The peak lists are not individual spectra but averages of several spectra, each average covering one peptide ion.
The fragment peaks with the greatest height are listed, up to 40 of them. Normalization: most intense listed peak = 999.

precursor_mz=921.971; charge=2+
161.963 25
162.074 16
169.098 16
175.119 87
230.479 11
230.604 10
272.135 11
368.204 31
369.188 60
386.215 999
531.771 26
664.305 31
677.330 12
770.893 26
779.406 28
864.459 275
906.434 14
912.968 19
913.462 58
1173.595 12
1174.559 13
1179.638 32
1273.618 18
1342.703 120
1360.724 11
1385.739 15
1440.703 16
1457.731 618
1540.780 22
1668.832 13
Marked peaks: 169.098 int PA, 175.119 y1, 272.135 y2-NH3, 368.204 y3-H2O, 369.188 y3-NH3, 386.215 y3, 531.771 y8 2+, 664.305 y5, 770.893 y13-NH3 2+, 779.406 y13 2+, 864.459 y15 2+, 906.434 y7, 912.968 precursor-H2O 2+, 913.462 precursor-NH3 2+, 1174.559 y9-NH3, 1179.638 b11, 1273.618 y10-NH3, 1342.703 b12, 1440.703 b13-NH3, 1457.731 b13, 1540.780 y13-NH3, 1668.832 b15
Top hit: DGIPAVVERLEYDPNR [firm, 99%]
PTMs: none
Protein's organism: Escherichia coli

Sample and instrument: Origin (species): Escherichia coli. Dissociation method: HCD.